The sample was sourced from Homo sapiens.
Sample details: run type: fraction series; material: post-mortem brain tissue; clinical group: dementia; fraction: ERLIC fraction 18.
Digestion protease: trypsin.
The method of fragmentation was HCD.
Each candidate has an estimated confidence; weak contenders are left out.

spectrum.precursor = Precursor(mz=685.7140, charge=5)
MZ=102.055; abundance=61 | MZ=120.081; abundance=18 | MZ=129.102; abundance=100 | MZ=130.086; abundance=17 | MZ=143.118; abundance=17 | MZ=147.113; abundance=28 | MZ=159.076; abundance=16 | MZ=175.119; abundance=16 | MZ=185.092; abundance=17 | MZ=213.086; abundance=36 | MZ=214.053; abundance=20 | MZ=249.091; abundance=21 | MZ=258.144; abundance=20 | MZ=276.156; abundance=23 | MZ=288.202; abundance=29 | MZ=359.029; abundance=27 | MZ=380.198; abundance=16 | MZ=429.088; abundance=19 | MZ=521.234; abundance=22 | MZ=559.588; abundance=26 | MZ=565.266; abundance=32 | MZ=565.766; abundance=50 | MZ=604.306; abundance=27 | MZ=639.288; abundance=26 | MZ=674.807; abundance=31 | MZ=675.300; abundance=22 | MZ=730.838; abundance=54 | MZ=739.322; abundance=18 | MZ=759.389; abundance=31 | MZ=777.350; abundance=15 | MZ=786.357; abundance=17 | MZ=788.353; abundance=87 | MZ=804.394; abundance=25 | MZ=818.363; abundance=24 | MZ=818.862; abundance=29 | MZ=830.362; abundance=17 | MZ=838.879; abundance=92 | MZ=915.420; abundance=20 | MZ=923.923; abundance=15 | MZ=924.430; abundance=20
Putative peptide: TM[Oxidation]KDQALKDDDAETGLTDGEEKEEPKEEEK, probable, 90%
Mods: oxidation on M2 | Chemical formula: C139H226N36O62S | Calculated monoisotopic mass: 3423.5359 Da | Precursor error: -0.7 ppm | Share of listed intensity explained: 67% | Bonds covered: 12 of 29 | Organism: Homo sapiens | Residues the ladder does not order: T1-M2, K3-L7, K8-D11, T14-G15, G19-E24, P25-E28
Peak assignments:
ion	m/z
y1	147.11
y2	276.16
y6	759.39
y6++	380.20
y12++	730.84
y13++	788.35
y14++	838.88
y14+++	559.59
b2	249.09
b7	804.39
b11++	639.29
b12++	674.81
b13++	739.32
b15++	818.36
y1-H2O	129.10
y1-NH3	130.09
y2-H2O	258.14
y14-NH3++	830.36
y16-NH3++	915.42
b2-CH4SO	185.09
int(TG)	159.08
immonium E	102.06
b15++ iso1	818.86